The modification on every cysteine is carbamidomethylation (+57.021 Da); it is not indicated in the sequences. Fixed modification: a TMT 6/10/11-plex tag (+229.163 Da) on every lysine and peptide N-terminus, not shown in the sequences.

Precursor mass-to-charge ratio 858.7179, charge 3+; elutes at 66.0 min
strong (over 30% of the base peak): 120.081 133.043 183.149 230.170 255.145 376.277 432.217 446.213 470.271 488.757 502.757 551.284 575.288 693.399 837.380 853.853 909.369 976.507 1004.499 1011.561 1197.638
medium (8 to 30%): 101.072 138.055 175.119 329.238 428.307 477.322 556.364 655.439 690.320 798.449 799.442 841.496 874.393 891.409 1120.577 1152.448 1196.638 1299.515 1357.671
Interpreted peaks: 376.277 = y1, 477.322 = y2, 693.399 = y4, 575.288 = b3, 690.320 = b4, 1152.448 = b8, 1299.515 = b9, 837.380 = prec-CH4SO^3, 101.072 = Q immonium, 120.081 = F immonium, 133.043 = C(cam) immonium, 230.170 = whole tag
What it could be:
1) TEN(+0.98)DCSSQFCM(+15.99)FQSETK [50%]
2) none of these [50%]

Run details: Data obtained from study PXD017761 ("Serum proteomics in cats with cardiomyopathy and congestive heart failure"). Sampled organism(s): Felis catus. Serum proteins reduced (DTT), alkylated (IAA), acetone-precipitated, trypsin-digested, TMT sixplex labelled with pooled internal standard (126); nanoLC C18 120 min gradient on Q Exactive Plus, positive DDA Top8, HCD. Sample conditions: material: serum. enzyme=trypsin.